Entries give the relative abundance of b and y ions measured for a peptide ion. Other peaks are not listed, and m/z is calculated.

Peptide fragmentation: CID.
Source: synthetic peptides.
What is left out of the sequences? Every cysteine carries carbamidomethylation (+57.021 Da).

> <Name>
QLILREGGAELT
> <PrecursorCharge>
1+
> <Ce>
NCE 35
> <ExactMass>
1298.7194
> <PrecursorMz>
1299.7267
Mass,Int.,Annotation
468.318,0.01,b4
624.419,0.08,b5
676.315,0.01,y7
753.462,0.09,b6
810.483,0.04,b7
832.416,0.08,y8
867.505,0.04,b8
938.542,0.10,b9
945.500,0.05,y9
1058.584,0.10,y10
1067.584,1.00,b10
1171.668,0.04,y11
1180.668,0.55,b11
//

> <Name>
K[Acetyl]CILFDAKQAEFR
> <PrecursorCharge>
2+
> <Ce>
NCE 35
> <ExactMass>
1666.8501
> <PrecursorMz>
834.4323
Mass,Int.,Annotation
322.187,0.35,y2
331.143,0.24,b2
425.233,0.02,y7^2+
444.228,0.53,b3
445.726,0.02,b7^2+
451.230,0.09,y3
522.267,0.24,y4
556.280,0.02,y9^2+
557.312,0.21,b4
612.822,0.06,y10^2+
650.326,0.41,y5
669.364,0.20,y11^2+
704.380,0.14,b5
747.376,0.01,b12^2+
749.380,0.19,y12^2+
778.421,0.31,y6
819.407,0.24,b6
849.458,0.89,y7
890.444,0.08,b7
964.485,0.79,y8
1018.539,0.06,b8
1111.553,1.00,y9
1146.598,0.13,b9
1217.635,0.07,b10
1224.637,0.72,y10
1337.721,0.32,y11
1346.677,0.25,b11
1493.746,0.05,b12
1497.752,0.02,y12
//

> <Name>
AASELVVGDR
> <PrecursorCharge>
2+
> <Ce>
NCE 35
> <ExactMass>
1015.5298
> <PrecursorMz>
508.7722
Mass,Int.,Annotation
175.119,0.05,y1
230.114,0.03,b3
290.146,0.14,y2
329.698,0.02,y6^2+
347.167,1.00,y3
359.156,0.07,b4
394.219,0.02,y7^2+
437.735,0.35,y8^2+
446.236,0.94,y4
472.240,0.39,b5
473.254,0.12,y9^2+
545.304,0.72,y5
571.309,0.58,b6
658.388,0.32,y6
670.377,0.60,b7
727.398,0.12,b8
787.431,0.08,y7
842.425,0.04,b9
874.463,0.29,y8
//

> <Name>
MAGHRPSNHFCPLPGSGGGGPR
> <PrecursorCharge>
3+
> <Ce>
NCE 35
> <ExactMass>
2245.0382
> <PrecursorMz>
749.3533
Mass,Int.,Annotation
250.632,0.01,y6^2+
260.106,0.01,b3
322.659,0.01,y8^2+
325.663,0.02,b6^2+
329.193,0.02,y3
369.179,0.02,b7^2+
371.186,0.10,y9^2+
386.215,0.02,y4
397.165,0.02,b4
426.201,0.02,b8^2+
427.728,0.03,y10^2+
443.236,0.05,y5
476.254,0.03,y11^2+
494.730,0.20,b9^2+
500.258,0.03,y6
553.266,0.08,b5
556.269,0.16,y12^2+
568.264,0.19,b10^2+
587.290,0.07,y7
629.803,0.07,y13^2+
644.311,0.08,y8
648.280,0.82,b11^2+
650.319,0.03,b6
696.806,0.14,b12^2+
698.333,0.12,y14^2+
737.351,0.26,b7
741.364,1.00,y9
801.874,0.01,b14^2+
830.385,0.04,b15^2+
847.397,0.09,y17^2+
851.394,0.09,b8
854.448,0.07,y10
873.901,0.06,b16^2+
925.447,0.13,y18^2+
930.923,0.04,b18^2+
951.501,0.73,y11
959.433,0.04,b19^2+
987.944,0.04,b20^2+
988.453,0.17,b9
993.977,0.04,y19^2+
1022.488,0.10,y20^2+
1058.006,0.02,y21^2+
1111.531,0.28,y12
1135.521,0.15,b10
1258.600,0.05,y13
1295.552,0.04,b11
1505.689,0.02,b13
//

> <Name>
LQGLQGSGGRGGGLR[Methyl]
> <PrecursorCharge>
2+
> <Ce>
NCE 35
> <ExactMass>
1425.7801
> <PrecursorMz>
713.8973
Mass,Int.,Annotation
242.150,0.37,b2
299.171,0.74,b3
302.219,0.03,y2
359.240,0.05,y3
372.217,0.02,y8^2+
412.255,0.19,b4
415.733,0.06,y9^2+
416.262,0.13,y4
444.244,0.15,y10^2+
473.283,0.68,y5
477.759,0.02,b10^2+
506.270,0.08,b11^2+
508.273,0.21,y11^2+
534.781,0.05,b12^2+
540.314,0.13,b5
563.292,0.07,b13^2+
564.815,0.27,y12^2+
593.326,0.55,y13^2+
597.336,0.08,b6
619.834,0.14,b14^2+
629.384,0.10,y6
657.355,0.25,y14^2+
684.367,0.18,b7
686.406,0.74,y7
741.389,0.01,b8
743.427,0.11,y8
798.410,0.03,b9
830.459,0.05,y9
887.481,0.20,y10
954.512,0.55,b10
1011.533,0.10,b11
1015.539,0.14,y11
1068.554,0.09,b12
1125.576,0.16,b13
1128.623,0.03,y12
1185.645,0.06,y13
1238.660,1.00,b14
//

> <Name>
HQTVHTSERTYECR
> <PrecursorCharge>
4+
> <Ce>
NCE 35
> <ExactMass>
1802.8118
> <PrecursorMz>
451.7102
Mass,Int.,Annotation
175.119,0.01,y1
266.125,0.08,b2
302.154,0.16,b5^2+
335.150,0.19,y2
352.677,0.06,b6^2+
359.513,0.03,b9^3+
367.172,0.05,b3
401.180,0.03,y9^3+
442.706,1.00,y6^2+
446.867,0.10,y10^3+
464.192,0.04,y3
466.241,0.09,b4
490.564,0.08,b12^3+
513.572,0.06,y12^3+
538.765,0.16,b9^2+
550.743,0.61,y8^2+
556.258,0.08,y13^3+
601.267,0.66,y9^2+
603.300,0.03,b5
627.255,0.03,y4
669.796,0.06,y10^2+
670.821,0.06,b11^2+
728.303,0.03,y5
//

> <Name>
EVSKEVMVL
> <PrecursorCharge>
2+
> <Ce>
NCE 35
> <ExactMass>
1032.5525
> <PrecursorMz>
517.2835
Mass,Int.,Annotation
222.626,0.01,b4^2+
229.118,0.04,b2
231.170,0.17,y2
287.148,0.02,b5^2+
316.150,0.01,b3
359.712,0.02,y6^2+
362.211,0.10,y3
402.202,0.06,b7^2+
403.228,0.02,y7^2+
444.245,0.05,b4
451.736,1.00,b8^2+
452.762,0.30,y8^2+
461.279,0.16,y4
573.288,0.01,b5
590.322,0.01,y5
672.356,0.05,b6
718.417,0.03,y6
803.397,0.15,b7
805.449,0.18,y7
902.465,0.21,b8
904.517,0.01,y8
//